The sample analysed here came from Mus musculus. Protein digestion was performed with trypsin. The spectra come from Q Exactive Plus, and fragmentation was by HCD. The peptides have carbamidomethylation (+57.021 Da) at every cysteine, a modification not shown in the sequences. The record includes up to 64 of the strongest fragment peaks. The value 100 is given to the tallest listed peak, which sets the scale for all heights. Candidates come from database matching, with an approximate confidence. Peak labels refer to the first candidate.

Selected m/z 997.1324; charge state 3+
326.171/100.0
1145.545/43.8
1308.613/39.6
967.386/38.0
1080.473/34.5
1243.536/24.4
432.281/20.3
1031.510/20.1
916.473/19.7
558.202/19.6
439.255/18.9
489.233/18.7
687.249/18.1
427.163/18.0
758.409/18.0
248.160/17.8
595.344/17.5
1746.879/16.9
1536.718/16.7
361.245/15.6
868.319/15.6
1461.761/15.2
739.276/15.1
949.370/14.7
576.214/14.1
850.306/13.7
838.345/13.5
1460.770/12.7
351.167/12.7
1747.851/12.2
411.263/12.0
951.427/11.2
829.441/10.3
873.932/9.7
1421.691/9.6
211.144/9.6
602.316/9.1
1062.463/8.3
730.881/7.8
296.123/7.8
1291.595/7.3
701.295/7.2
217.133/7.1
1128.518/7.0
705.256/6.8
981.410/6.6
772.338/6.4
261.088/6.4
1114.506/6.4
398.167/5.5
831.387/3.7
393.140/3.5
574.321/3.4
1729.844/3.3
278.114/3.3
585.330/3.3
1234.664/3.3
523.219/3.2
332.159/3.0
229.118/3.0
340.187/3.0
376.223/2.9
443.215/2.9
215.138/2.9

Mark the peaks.
- y2, 248.160
- y3, 361.245
- y4, 432.281
- y5, 595.344
- y6, 758.409
- y7, 829.441
- y8, 916.473
- y9, 1031.510
- y10, 1145.545
- y11, 1308.613
- y12, 1421.691
- y13, 1536.718
- y15^2, 873.932
- b5, 576.214
- b6, 705.256
- b7, 868.319
- b8, 967.386
- b9, 1080.473
- b10, 1243.536
- y10-NH3, 1128.518
- y11-NH3, 1291.595
- y15-NH3, 1729.844
- b3-H2O, 296.123
- b4-H2O, 427.163
- b5-H2O, 558.202
- b6-H2O, 687.249
- b7-H2O, 850.306
- b8-H2O, 949.370
- b9-H2O, 1062.463
- int. PL, 211.144
- int. LT, 215.138
- int. LD, 229.118
- int. ME, 261.088
- int. YN, 278.114
- int. PLD, 326.171
- int. YVL, 376.223
- int. YND, 393.140
- int. PLDL, 439.255
- int. YPLD, 489.233
- int. MEYV, 523.219
- int. PLDLY, 602.316
- int. PSMMEY, 739.276

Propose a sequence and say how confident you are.
EPSMMEYVLYPLDLYNDSAYYALTK
ID confidence: secure
Lower-ranked matches: none close